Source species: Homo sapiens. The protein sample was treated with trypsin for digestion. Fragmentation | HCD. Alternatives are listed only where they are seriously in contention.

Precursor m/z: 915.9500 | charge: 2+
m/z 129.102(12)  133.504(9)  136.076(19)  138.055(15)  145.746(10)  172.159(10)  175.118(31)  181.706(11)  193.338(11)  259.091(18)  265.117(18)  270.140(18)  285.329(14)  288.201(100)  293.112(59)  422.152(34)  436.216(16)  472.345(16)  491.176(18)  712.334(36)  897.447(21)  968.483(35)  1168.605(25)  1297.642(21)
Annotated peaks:
y_1 +R 175.118
y_2 +L 288.201
y_6 712.334
y_8 +GK 897.447
y_9 +A 968.483
y_11 +SL 1168.605
b_2 +YE 293.112
b_3 +E 422.152
a_2 265.117
internal EE 259.091
imm(Y) 136.076
Match: YEELQSLAGKHGDDLR (likely, 75%); else YEELQVTAGKHGDN(+0.98)LR (unlikely, 10%)